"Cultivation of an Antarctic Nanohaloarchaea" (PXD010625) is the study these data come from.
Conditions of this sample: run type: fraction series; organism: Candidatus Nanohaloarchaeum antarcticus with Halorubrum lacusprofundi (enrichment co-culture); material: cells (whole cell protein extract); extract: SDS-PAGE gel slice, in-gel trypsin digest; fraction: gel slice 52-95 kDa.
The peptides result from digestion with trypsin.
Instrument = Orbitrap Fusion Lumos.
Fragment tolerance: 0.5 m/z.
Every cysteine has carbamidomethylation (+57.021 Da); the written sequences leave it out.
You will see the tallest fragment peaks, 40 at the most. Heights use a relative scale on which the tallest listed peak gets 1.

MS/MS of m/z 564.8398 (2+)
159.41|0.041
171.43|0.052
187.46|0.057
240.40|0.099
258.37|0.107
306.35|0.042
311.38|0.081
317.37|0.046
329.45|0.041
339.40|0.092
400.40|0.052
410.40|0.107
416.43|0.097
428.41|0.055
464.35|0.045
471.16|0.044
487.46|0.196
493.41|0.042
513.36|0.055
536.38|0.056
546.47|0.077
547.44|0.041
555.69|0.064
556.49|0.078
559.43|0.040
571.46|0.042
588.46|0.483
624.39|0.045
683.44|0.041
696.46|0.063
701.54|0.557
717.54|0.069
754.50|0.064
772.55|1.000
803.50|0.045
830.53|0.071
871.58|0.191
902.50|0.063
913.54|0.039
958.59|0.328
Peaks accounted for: {"b3-H2O": 240.40, "b3": 258.37, "y3": 317.37, "a4": 329.45, "b4-H2O": 339.40, "a5": 400.40, "b5-H2O": 410.40, "y4": 416.43, "b5": 428.41, "y5": 487.46, "y6-NH3": 571.46, "y6": 588.46, "b7-H2O": 624.39, "y7-H2O": 683.44, "y7": 701.54, "y8-H2O": 754.50, "y8": 772.55, "y9": 871.58, "y10": 958.59}
ID: GLSVALTAVAAR
How sure: 0.99
Modifications: none
Error: -1.1 ppm
Backbone bonds with an ion: 8 of 11
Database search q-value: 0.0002
Order not shown by the fragments: G1-L2, A10-R12